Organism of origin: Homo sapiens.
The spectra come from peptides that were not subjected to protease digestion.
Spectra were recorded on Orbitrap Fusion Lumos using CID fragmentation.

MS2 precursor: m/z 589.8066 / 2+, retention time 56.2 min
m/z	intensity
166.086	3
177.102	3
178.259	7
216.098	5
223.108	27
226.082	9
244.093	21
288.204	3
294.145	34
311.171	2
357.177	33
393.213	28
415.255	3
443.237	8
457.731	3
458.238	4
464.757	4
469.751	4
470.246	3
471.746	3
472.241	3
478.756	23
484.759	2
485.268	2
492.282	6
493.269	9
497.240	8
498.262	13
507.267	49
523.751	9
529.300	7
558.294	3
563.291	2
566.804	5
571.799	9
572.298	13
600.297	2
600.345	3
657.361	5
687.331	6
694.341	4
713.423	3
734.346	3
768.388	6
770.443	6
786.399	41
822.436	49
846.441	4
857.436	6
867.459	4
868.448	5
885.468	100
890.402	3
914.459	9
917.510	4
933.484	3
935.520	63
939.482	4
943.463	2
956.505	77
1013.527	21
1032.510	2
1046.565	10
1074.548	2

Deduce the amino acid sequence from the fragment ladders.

Given a precursor m/z of 589.8066 and a charge of 2+, the neutral mass equals 1177.599 Da.

Starting from water plus a proton (19.018), the y series reads from the C-terminus:
y1 166.086: +147.068 = F
y2 223.108: +57.022 = G
y3 294.145: +71.037 = A
y4 393.213: +99.068 = V
y5 492.282: +99.069 = V
y7 694.341: +202.059 = possibly A + M, or C + V, or D + S (order not shown)
y8 822.436: +128.095 = K
y9 935.520: +113.084 = L/I
Between the last y ion and the whole peptide (MH+): 243.09 = possibly D + Q, or E + N, or G + W (order not shown)

From a start of one proton (1.007), the b ions read from the N-terminal end:
b2 244.093: +243.086 = possibly D + Q, or E + N, or G + W (order not shown)
b3 357.177: +113.084 = L/I
b4 485.268: +128.091 = K
b5 600.297: +115.029 = D
b6 687.331: +87.034 = S
b7 786.399: +99.068 = V
b8 885.468: +99.069 = V
b9 956.505: +71.037 = A
b10 1013.527: +57.022 = G
Last b ion to MH+ minus water: 147.07 = F

That gives {243.086}LKDSVVAGF; these steps do not settle the rest. Leu and Ile weigh the same, so both are written L.

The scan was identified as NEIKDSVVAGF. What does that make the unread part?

243.086 = NE (calculated 243.086)
Its calculated mass is 1177.598 Da, and the precursor gives 1177.599.

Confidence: almost certain, 99%
Ion assignments: 166.09: y1, 216.10: a2, 223.11: y2, 226.08: b2-18, 244.09: b2, 294.15: y3, 357.18: b3, 393.21: y4, 443.24: b8^2, 469.75: b9-18^2, 470.25: b9-17^2, 478.76: b9^2, 485.27: b4, 492.28: y5, 498.26: b10-18^2, 507.27: b10^2, 600.30: b5, 687.33: b6, 694.34: y7, 768.39: b7-18, 786.40: b7, 822.44: y8, 867.46: b8-18, 868.45: b8-17, 885.47: b8, 917.51: y9-18, 935.52: y9, 939.48: b9-17, 956.51: b9, 1013.53: b10